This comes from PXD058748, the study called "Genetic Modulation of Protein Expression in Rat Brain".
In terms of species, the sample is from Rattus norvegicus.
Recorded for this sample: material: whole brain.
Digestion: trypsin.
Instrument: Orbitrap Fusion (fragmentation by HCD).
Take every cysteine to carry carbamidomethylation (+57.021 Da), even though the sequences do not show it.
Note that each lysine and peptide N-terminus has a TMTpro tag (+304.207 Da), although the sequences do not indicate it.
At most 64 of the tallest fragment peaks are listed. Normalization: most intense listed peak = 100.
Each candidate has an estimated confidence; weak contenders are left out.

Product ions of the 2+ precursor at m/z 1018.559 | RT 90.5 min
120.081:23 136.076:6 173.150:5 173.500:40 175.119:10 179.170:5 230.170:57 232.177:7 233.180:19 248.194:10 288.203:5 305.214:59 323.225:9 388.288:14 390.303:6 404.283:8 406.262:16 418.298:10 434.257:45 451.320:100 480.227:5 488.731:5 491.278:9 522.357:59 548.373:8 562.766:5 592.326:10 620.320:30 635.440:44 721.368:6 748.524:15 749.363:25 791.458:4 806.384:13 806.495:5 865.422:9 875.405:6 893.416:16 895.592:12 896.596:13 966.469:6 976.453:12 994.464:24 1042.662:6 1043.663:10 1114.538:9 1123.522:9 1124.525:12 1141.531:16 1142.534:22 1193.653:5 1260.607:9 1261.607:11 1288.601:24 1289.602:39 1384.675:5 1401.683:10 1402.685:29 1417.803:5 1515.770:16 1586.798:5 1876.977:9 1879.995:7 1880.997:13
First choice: EGEEGSTFFILAK
Conf.: firm
Chemical formula: C81[13C]14H148N16[15N]4O28
Theoretical neutral mass: 2035.1123 Da
Explained intensity: 63%
Protein: cGMP-dependent protein kinase 2 (Prkg2, Q64595)
Protein positions: 316-328
Fragment annotation: 451.320 -> y1, 522.357 -> y2, 635.440 -> y3, 748.524 -> y4, 895.592 -> y5, 1042.662 -> y6, 434.257 -> b1, 491.278 -> b2, 620.320 -> b3, 749.363 -> b4, 806.384 -> b5, 893.416 -> b6, 994.464 -> b7, 1141.531 -> b8, 1288.601 -> b9, 1401.683 -> b10, 875.405 -> b6-H2O, 976.453 -> b7-H2O, 1123.522 -> b8-H2O, 406.262 -> a1, 592.326 -> a3, 721.368 -> a4, 865.422 -> a6, 966.469 -> a7, 1260.607 -> a9, 120.081 -> imm F, 305.214 -> tag ion, 896.596 -> y5 13C, 1124.525 -> b8-H2O 13C, 1142.534 -> b8 13C, 1261.607 -> a9 13C